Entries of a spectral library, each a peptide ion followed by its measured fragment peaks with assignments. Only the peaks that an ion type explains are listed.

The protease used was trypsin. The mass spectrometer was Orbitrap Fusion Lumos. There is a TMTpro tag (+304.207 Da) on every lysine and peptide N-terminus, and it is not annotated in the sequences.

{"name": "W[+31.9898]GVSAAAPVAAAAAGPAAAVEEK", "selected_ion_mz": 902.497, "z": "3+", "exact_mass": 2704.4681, "mz": [240.134, 268.165, 305.213, 311.171, 339.202, 410.240, 451.320, 523.283, 559.823, 580.361, 588.323, 623.841, 659.359, 679.370, 694.876, 695.379, 709.406, 766.409, 808.473, 837.437, 879.508, 908.480, 950.550, 979.514, 1118.640, 1175.652, 1246.684, 1247.698, 1317.728], "int": [7, 31, 6, 6, 17, 7, 27, 17, 5, 16, 20, 25, 17, 6, 8, 12, 31, 9, 15, 8, 22, 23, 8, 100, 22, 16, 8, 9, 8], "assignment": ["internal-AAP", "internal-APV", "tag ion", "internal-AAAP", "internal-AAPV", "internal-PVAAA", "y1", "b1", "y8++", "y2", "y9++", "y10++", "y11++", "b3", "y12++", "y12++ M+1", "y3", "b4", "y4", "b5", "y5", "b6", "y6", "b7", "y8", "b9", "b10", "b10 M+1", "b11"]}
P(correct): 0.90

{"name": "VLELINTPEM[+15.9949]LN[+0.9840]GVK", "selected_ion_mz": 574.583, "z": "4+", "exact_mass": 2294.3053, "mz": [199.108, 216.098, 227.102, 228.134, 305.215, 361.722, 374.137, 376.288, 404.283, 451.320, 487.220, 517.367, 550.390, 572.830, 604.831, 607.410, 618.414, 646.409, 722.439, 731.498, 759.493, 835.523, 872.577], "int": [7, 5, 11, 4, 11, 5, 24, 5, 36, 97, 5, 19, 16, 9, 18, 32, 8, 100, 39, 7, 77, 11, 22], "assignment": ["internal-TP", "internal-NT", "internal-PE", "internal-IN", "tag ion", "y4++", "internal-PEM[+15.9949]", "a1", "b1", "y1", "internal-PEM[+15.9949]L", "b2", "y2", "y8-CH4SO++", "y8++", "y3", "a3", "b3", "y4", "a4", "b4", "y5", "b5"]}
P(correct): 0.90
Next best: VLELINTP[+15.9949]EMLN[+0.9840]GVK (prob. 0.10)

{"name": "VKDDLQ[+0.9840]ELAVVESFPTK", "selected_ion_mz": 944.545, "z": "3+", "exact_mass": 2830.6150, "mz": [305.214, 325.212, 398.748, 404.281, 451.320, 533.822, 649.418, 719.405, 775.946, 796.492, 811.465, 861.003, 883.519, 910.538, 1009.564, 1012.564, 1111.626], "int": [7, 14, 8, 7, 41, 24, 88, 64, 71, 10, 100, 42, 22, 16, 10, 17, 10], "assignment": ["tag ion", "y3++", "y4++", "b1", "y1", "b4++", "y3", "b7++", "b8++", "y4", "b9++", "b10++", "y5", "b11++", "b13-H2O++", "y6", "y7"]}
P(correct): 0.95

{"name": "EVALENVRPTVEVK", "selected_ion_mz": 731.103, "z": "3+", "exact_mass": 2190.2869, "mz": [305.214, 434.255, 451.319, 533.324, 550.386, 604.362, 608.356, 673.412, 707.406, 717.447, 821.463, 829.992, 846.486, 879.531, 960.530, 976.603], "int": [30, 55, 100, 29, 39, 42, 28, 45, 17, 34, 27, 27, 26, 16, 33, 39], "assignment": ["tag ion", "b1", "y1", "b2", "y2", "b3", "b8++", "y9++", "b10++", "b4", "b12++", "y12++", "b5", "y5", "b6", "y6"]}
P(correct): 0.99